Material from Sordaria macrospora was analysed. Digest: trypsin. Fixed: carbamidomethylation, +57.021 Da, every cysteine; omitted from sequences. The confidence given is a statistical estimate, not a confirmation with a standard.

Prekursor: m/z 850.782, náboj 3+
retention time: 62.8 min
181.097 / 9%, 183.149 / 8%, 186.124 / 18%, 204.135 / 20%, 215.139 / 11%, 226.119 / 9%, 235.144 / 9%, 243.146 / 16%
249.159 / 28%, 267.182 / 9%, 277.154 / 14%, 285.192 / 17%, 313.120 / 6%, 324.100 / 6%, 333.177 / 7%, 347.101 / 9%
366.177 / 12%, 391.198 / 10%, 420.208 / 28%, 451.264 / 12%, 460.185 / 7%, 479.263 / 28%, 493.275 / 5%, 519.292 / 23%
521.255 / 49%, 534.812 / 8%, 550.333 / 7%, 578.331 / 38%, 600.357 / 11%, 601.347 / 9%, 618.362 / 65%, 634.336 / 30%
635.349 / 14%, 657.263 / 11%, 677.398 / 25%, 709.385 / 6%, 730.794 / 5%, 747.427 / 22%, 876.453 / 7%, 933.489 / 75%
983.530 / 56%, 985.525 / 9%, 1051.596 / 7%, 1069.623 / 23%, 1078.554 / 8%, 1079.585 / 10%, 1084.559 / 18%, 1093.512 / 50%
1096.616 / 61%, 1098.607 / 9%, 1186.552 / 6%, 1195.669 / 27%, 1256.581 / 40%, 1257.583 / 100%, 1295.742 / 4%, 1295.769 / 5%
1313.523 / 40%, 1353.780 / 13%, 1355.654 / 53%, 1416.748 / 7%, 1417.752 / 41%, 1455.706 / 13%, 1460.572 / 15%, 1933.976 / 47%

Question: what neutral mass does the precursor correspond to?
In daltons, 2549.324, from (m/z − 1.00728) × 3.

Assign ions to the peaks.
m/z 204.14: y2 +GK
m/z 333.18: y3 +E
m/z 420.21: y4 +S
m/z 521.26: y5 +T
m/z 634.34: y6 +L
m/z 747.43: y7 +I
m/z 933.49: y9 +GE
m/z 1093.51: y10 +C
m/z 1256.58: y11 +Y
m/z 1355.65: y12 +V
m/z 277.15: b2 +LY
m/z 391.20: b3 +N
m/z 519.29: b4 +K
m/z 618.36: b5 +V
m/z 983.53: b9
m/z 1096.62: b10 +L
m/z 1195.67: b11 +V
m/z 186.12: y2-H2O
m/z 600.36: b5-H2O
m/z 1079.59: b10-NH3
m/z 249.16: a2
m/z 215.14: internal LT
m/z 243.15: internal NK
m/z 324.10: internal YC
m/z 347.10: internal CGE
m/z 366.18: internal PPNG
m/z 460.19: internal CGEI
m/z 479.26: internal PPNGL
m/z 578.33: internal PPNGLV

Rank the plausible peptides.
{"LYNKVPPNGLVVYCGEILTSEGK": 0.99}

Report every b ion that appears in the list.
b2, b3, b4, b5, b9, b10 and b11.